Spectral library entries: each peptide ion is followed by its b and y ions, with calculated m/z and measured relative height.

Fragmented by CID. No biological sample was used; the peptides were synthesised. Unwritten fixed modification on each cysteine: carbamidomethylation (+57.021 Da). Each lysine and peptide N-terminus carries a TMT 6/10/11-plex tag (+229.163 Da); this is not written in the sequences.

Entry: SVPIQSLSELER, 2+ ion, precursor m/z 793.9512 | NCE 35
{"mz": 317.202, "int": 19} b1
{"mz": 416.271, "int": 27} b2
{"mz": 417.246, "int": 7} y3
{"mz": 513.323, "int": 1} b3
{"mz": 546.288, "int": 2} y4
{"mz": 586.320, "int": 1} y10^2+
{"mz": 626.407, "int": 7} b4
{"mz": 633.320, "int": 3} y5
{"mz": 635.854, "int": 1} y11^2+
{"mz": 746.404, "int": 3} y6
{"mz": 754.466, "int": 8} b5
{"mz": 833.436, "int": 7} y7
{"mz": 841.498, "int": 4} b6
{"mz": 954.582, "int": 5} b7
{"mz": 961.495, "int": 7} y8
{"mz": 1041.614, "int": 4} b8
{"mz": 1074.579, "int": 3} y9
{"mz": 1170.657, "int": 10} b9
{"mz": 1171.632, "int": 100} y10
{"mz": 1270.700, "int": 10} y11
{"mz": 1283.741, "int": 3} b10
{"mz": 1412.783, "int": 10} b11

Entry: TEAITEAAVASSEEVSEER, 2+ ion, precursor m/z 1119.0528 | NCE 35
{"mz": 331.218, "int": 3} b1
{"mz": 433.204, "int": 3} y3
{"mz": 460.260, "int": 31} b2
{"mz": 520.236, "int": 8} y4
{"mz": 531.298, "int": 41} b3
{"mz": 561.749, "int": 1} y10^2+
{"mz": 619.305, "int": 16} y5
{"mz": 644.382, "int": 44} b4
{"mz": 646.802, "int": 1} y12^2+
{"mz": 682.320, "int": 2} y13^2+
{"mz": 745.429, "int": 22} b5
{"mz": 746.842, "int": 7} y14^2+
{"mz": 748.347, "int": 17} y6
{"mz": 853.908, "int": 8} y16^2+
{"mz": 874.472, "int": 55} b6
{"mz": 877.390, "int": 8} y7
{"mz": 889.426, "int": 2} y17^2+
{"mz": 945.509, "int": 65} b7
{"mz": 953.947, "int": 2} y18^2+
{"mz": 964.422, "int": 19} y8
{"mz": 1016.546, "int": 100} b8
{"mz": 1051.454, "int": 39} y9
{"mz": 1122.491, "int": 5} y10
{"mz": 1186.652, "int": 28} b10
{"mz": 1221.559, "int": 37} y11
{"mz": 1273.684, "int": 7} b11
{"mz": 1292.596, "int": 41} y12
{"mz": 1360.716, "int": 1} b12
{"mz": 1363.634, "int": 51} y13
{"mz": 1489.758, "int": 5} b13
{"mz": 1492.676, "int": 24} y14
{"mz": 1593.724, "int": 51} y15
{"mz": 1618.801, "int": 9} b14
{"mz": 1706.808, "int": 14} y16
{"mz": 1717.869, "int": 8} b15
{"mz": 1777.845, "int": 15} y17
{"mz": 1804.901, "int": 2} b16
{"mz": 1906.888, "int": 7} y18
{"mz": 1933.944, "int": 4} b17

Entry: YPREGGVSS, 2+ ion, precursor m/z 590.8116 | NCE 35
{"mz": 193.082, "int": 6} y2
{"mz": 388.219, "int": 17} b4^2+
{"mz": 393.234, "int": 52} b1
{"mz": 394.698, "int": 10} y8^2+
{"mz": 416.729, "int": 4} b5^2+
{"mz": 445.240, "int": 19} b6^2+
{"mz": 490.286, "int": 2} b2
{"mz": 494.774, "int": 28} b7^2+
{"mz": 535.236, "int": 1} y6
{"mz": 538.290, "int": 98} b8^2+
{"mz": 646.387, "int": 4} b3
{"mz": 691.337, "int": 2} y7
{"mz": 788.390, "int": 100} y8
{"mz": 832.451, "int": 1} b5
{"mz": 889.473, "int": 4} b6
{"mz": 988.541, "int": 9} b7
{"mz": 1075.573, "int": 1} b8

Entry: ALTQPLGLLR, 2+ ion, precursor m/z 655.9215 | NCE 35
{"mz": 288.203, "int": 4} y2
{"mz": 301.207, "int": 53} b1
{"mz": 401.287, "int": 3} y3
{"mz": 414.291, "int": 48} b2
{"mz": 458.309, "int": 14} y4
{"mz": 515.339, "int": 39} b3
{"mz": 571.393, "int": 8} y5
{"mz": 643.398, "int": 100} b4
{"mz": 668.445, "int": 72} y6
{"mz": 740.450, "int": 5} b5
{"mz": 796.504, "int": 30} y7
{"mz": 853.534, "int": 43} b6
{"mz": 897.552, "int": 93} y8
{"mz": 910.556, "int": 36} b7
{"mz": 1010.636, "int": 68} y9
{"mz": 1023.640, "int": 45} b8
{"mz": 1136.724, "int": 44} b9

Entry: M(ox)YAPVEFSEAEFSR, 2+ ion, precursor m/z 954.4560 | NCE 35
{"mz": 609.299, "int": 25} y5
{"mz": 611.306, "int": 25} b3
{"mz": 972.442, "int": 25} y8
{"mz": 1101.485, "int": 12} y9
{"mz": 1297.606, "int": 100} y11
{"mz": 1299.613, "int": 12} b9
{"mz": 1368.643, "int": 25} y12
{"mz": 1531.706, "int": 38} y13

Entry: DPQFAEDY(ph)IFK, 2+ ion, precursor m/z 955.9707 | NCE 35
{"mz": 345.197, "int": 68} b1
{"mz": 376.276, "int": 25} y1
{"mz": 442.250, "int": 2} b2
{"mz": 523.344, "int": 18} y2
{"mz": 570.308, "int": 13} b3
{"mz": 636.428, "int": 9} y3
{"mz": 671.320, "int": 1} y8^2+
{"mz": 717.377, "int": 24} b4
{"mz": 783.876, "int": 23} y10^2+
{"mz": 788.414, "int": 18} b5
{"mz": 879.458, "int": 60} y4
{"mz": 917.457, "int": 26} b6
{"mz": 994.485, "int": 19} y5
{"mz": 1032.484, "int": 54} b7
{"mz": 1123.527, "int": 1} y6
{"mz": 1194.565, "int": 32} y7
{"mz": 1275.513, "int": 6} b8
{"mz": 1341.633, "int": 22} y8
{"mz": 1388.597, "int": 10} b9
{"mz": 1469.692, "int": 11} y9
{"mz": 1535.666, "int": 14} b10
{"mz": 1566.744, "int": 100} y10

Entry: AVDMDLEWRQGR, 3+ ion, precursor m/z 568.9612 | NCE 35
{"mz": 175.119, "int": 2} y1
{"mz": 232.140, "int": 1} y2
{"mz": 301.207, "int": 3} b1
{"mz": 351.693, "int": 53} y5^2+
{"mz": 360.199, "int": 6} y3
{"mz": 400.276, "int": 4} b2
{"mz": 416.215, "int": 2} y6^2+
{"mz": 472.757, "int": 100} y7^2+
{"mz": 515.303, "int": 33} b3
{"mz": 516.300, "int": 8} y4
{"mz": 530.270, "int": 4} y8^2+
{"mz": 595.790, "int": 56} y9^2+
{"mz": 646.343, "int": 3} b4
{"mz": 653.304, "int": 2} y10^2+
{"mz": 673.342, "int": 7} b9^2+
{"mz": 702.379, "int": 5} y5
{"mz": 737.372, "int": 4} b10^2+
{"mz": 761.370, "int": 65} b5
{"mz": 765.882, "int": 9} b11^2+
{"mz": 874.454, "int": 4} b6
{"mz": 1003.497, "int": 9} b7

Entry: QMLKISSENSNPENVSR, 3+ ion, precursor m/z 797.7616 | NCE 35
{"mz": 262.151, "int": 2} y2
{"mz": 351.182, "int": 1} y6^2+
{"mz": 358.229, "int": 11} b1
{"mz": 361.219, "int": 2} y3
{"mz": 475.262, "int": 21} y4
{"mz": 480.309, "int": 31} b4^2+
{"mz": 489.269, "int": 9} b2
{"mz": 536.851, "int": 20} b5^2+
{"mz": 580.367, "int": 28} b6^2+
{"mz": 602.353, "int": 9} b3
{"mz": 604.305, "int": 5} y5
{"mz": 616.779, "int": 1} y11^2+
{"mz": 623.883, "int": 11} b7^2+
{"mz": 688.405, "int": 33} b8^2+
{"mz": 701.358, "int": 31} y6
{"mz": 716.837, "int": 2} y13^2+
{"mz": 745.426, "int": 36} b9^2+
{"mz": 788.942, "int": 20} b10^2+
{"mz": 815.401, "int": 9} y7
{"mz": 845.964, "int": 100} b11^2+
{"mz": 895.466, "int": 54} y14^2+
{"mz": 902.433, "int": 11} y8
{"mz": 952.008, "int": 10} y15^2+
{"mz": 959.611, "int": 36} b4
{"mz": 1016.476, "int": 39} y9
{"mz": 1017.528, "int": 53} y16^2+
{"mz": 1065.567, "int": 11} b15^2+
{"mz": 1072.695, "int": 12} b5
{"mz": 1109.083, "int": 24} b16^2+
{"mz": 1145.518, "int": 6} y10
{"mz": 1159.727, "int": 2} b6
{"mz": 1232.550, "int": 10} y11
{"mz": 1319.582, "int": 14} y12
{"mz": 1432.666, "int": 5} y13

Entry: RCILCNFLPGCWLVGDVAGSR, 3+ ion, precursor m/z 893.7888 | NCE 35
{"mz": 319.172, "int": 2} y3
{"mz": 386.271, "int": 2} b1
{"mz": 390.210, "int": 3} y4
{"mz": 466.754, "int": 5} b5^2+
{"mz": 489.278, "int": 24} y5
{"mz": 523.775, "int": 26} b6^2+
{"mz": 597.310, "int": 48} b7^2+
{"mz": 604.305, "int": 3} y6
{"mz": 610.298, "int": 2} y11^2+
{"mz": 653.852, "int": 100} b8^2+
{"mz": 659.386, "int": 2} b3
{"mz": 661.326, "int": 32} y7
{"mz": 687.335, "int": 40} y13^2+
{"mz": 702.378, "int": 6} b9^2+
{"mz": 730.889, "int": 6} b10^2+
{"mz": 743.877, "int": 3} y14^2+
{"mz": 760.395, "int": 28} y8
{"mz": 772.470, "int": 5} b4
{"mz": 810.904, "int": 15} b11^2+
{"mz": 817.411, "int": 1} y15^2+
{"mz": 873.479, "int": 32} y9
{"mz": 874.433, "int": 12} y16^2+
{"mz": 903.944, "int": 3} b12^2+
{"mz": 932.501, "int": 1} b5
{"mz": 960.486, "int": 36} b13^2+
{"mz": 1010.020, "int": 21} b14^2+
{"mz": 1010.990, "int": 13} y18^2+
{"mz": 1038.531, "int": 6} b15^2+
{"mz": 1046.544, "int": 5} b6
{"mz": 1059.558, "int": 12} y10
{"mz": 1096.044, "int": 33} b16^2+
{"mz": 1145.578, "int": 5} b17^2+
{"mz": 1147.548, "int": 2} y20^2+
{"mz": 1181.097, "int": 4} b18^2+
{"mz": 1193.612, "int": 11} b7
{"mz": 1219.589, "int": 4} y11
{"mz": 1253.124, "int": 4} b20^2+
{"mz": 1276.610, "int": 7} y12
{"mz": 1306.696, "int": 37} b8
{"mz": 1373.663, "int": 63} y13
{"mz": 1460.770, "int": 2} b10
{"mz": 1486.747, "int": 3} y14
{"mz": 1620.801, "int": 1} b11

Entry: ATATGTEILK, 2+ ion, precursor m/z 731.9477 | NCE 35
{"mz": 301.207, "int": 42} b1
{"mz": 376.276, "int": 100} y1
{"mz": 402.255, "int": 45} b2
{"mz": 445.281, "int": 13} y6^2+
{"mz": 473.292, "int": 56} b3
{"mz": 489.360, "int": 80} y2
{"mz": 531.324, "int": 3} y8^2+
{"mz": 574.340, "int": 55} b4
{"mz": 602.444, "int": 79} y3
{"mz": 631.361, "int": 31} b5
{"mz": 832.534, "int": 29} y5
{"mz": 861.452, "int": 99} b7
{"mz": 889.556, "int": 91} y6
{"mz": 974.536, "int": 81} b8
{"mz": 990.603, "int": 83} y7
{"mz": 1061.640, "int": 54} y8
{"mz": 1087.620, "int": 76} b9
{"mz": 1162.688, "int": 73} y9

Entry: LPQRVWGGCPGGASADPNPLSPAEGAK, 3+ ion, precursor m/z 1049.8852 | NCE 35
{"mz": 343.254, "int": 4} b1
{"mz": 376.276, "int": 2} y1
{"mz": 504.334, "int": 7} y3
{"mz": 505.311, "int": 1} b6^2+
{"mz": 549.821, "int": 2} y9^2+
{"mz": 633.377, "int": 2} y4
{"mz": 655.369, "int": 4} y11^2+
{"mz": 704.414, "int": 2} y5
{"mz": 724.467, "int": 1} b4
{"mz": 747.896, "int": 1} b12^2+
{"mz": 748.401, "int": 1} y13^2+
{"mz": 783.414, "int": 5} b13^2+
{"mz": 801.467, "int": 28} y6
{"mz": 823.535, "int": 1} b5
{"mz": 826.930, "int": 4} b14^2+
{"mz": 862.449, "int": 4} b15^2+
{"mz": 884.457, "int": 1} y17^2+
{"mz": 888.499, "int": 13} y7
{"mz": 919.962, "int": 100} b16^2+
{"mz": 932.984, "int": 5} y18^2+
{"mz": 968.488, "int": 2} b17^2+
{"mz": 1001.583, "int": 2} y8
{"mz": 1009.614, "int": 4} b6
{"mz": 1012.999, "int": 1} y19^2+
{"mz": 1025.510, "int": 7} b18^2+
{"mz": 1074.036, "int": 1} b19^2+
{"mz": 1098.636, "int": 12} y9
{"mz": 1130.578, "int": 10} b20^2+
{"mz": 1174.094, "int": 16} b21^2+
{"mz": 1212.679, "int": 1} y10
{"mz": 1283.688, "int": 4} b9
{"mz": 1309.731, "int": 71} y11
{"mz": 1322.661, "int": 6} b24^2+
{"mz": 1386.690, "int": 2} b26^2+
{"mz": 1403.201, "int": 10} y26^2+
{"mz": 1424.758, "int": 2} y12
{"mz": 1494.784, "int": 1} b12
{"mz": 1495.795, "int": 4} y13
{"mz": 1565.821, "int": 1} b13
{"mz": 1582.827, "int": 1} y14
{"mz": 1723.890, "int": 1} b15
{"mz": 1838.917, "int": 7} b16

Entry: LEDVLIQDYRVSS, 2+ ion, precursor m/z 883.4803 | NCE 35
{"mz": 343.254, "int": 4} b1
{"mz": 448.251, "int": 1} y4
{"mz": 472.297, "int": 8} b2
{"mz": 587.324, "int": 48} b3
{"mz": 611.315, "int": 100} y5
{"mz": 686.392, "int": 17} b4
{"mz": 726.342, "int": 4} y6
{"mz": 737.909, "int": 13} b10^2+
{"mz": 787.443, "int": 7} b11^2+
{"mz": 799.476, "int": 28} b5
{"mz": 830.959, "int": 10} b12^2+
{"mz": 854.400, "int": 7} y7
{"mz": 912.560, "int": 19} b6
{"mz": 967.484, "int": 7} y8
{"mz": 1040.619, "int": 8} b7
{"mz": 1080.568, "int": 9} y9
{"mz": 1155.646, "int": 85} b8
{"mz": 1179.637, "int": 33} y10
{"mz": 1294.664, "int": 7} y11
{"mz": 1318.709, "int": 2} b9
{"mz": 1423.706, "int": 6} y12